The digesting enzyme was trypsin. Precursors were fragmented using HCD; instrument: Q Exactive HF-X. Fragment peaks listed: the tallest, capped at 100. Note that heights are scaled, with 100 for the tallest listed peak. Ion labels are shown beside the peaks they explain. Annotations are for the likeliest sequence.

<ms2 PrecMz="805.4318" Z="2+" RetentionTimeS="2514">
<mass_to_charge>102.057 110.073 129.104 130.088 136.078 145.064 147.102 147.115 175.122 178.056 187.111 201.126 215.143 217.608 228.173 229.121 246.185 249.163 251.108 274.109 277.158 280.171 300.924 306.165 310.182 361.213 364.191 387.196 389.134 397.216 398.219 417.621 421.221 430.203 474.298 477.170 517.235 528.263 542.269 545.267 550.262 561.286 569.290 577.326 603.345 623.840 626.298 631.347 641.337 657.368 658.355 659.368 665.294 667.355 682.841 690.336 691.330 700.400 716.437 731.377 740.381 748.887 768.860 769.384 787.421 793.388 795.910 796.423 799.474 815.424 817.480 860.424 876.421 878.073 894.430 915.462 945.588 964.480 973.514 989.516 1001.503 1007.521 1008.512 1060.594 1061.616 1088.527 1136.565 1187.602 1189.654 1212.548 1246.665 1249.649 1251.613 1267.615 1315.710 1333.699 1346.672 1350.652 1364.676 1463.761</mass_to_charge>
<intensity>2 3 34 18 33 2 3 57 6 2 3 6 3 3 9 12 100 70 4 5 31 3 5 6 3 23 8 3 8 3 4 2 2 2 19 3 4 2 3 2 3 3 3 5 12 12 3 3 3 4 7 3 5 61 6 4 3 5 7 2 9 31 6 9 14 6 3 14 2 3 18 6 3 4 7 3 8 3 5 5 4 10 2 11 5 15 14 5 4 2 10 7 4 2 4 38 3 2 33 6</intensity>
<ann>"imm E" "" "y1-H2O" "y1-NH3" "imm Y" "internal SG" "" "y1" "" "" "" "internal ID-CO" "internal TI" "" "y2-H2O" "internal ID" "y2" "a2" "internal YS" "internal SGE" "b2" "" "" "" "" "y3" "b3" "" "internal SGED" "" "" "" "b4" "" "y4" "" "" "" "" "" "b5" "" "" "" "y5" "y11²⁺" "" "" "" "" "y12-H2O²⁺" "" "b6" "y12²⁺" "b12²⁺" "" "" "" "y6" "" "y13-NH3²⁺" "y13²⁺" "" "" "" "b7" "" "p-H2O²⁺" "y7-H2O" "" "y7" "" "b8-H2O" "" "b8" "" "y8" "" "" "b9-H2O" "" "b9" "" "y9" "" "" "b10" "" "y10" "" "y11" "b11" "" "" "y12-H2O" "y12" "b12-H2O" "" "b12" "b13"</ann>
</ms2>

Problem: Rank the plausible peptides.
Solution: LYSGEDKTIEIDVK, firm

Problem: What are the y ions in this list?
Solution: y1, y2, y3, y4, y5, y6, y7, y8, y9, y10, y11, y12 and y13.

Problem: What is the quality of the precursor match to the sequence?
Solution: The calculated value is m/z 805.4196, and the resulting error is +15.1 ppm.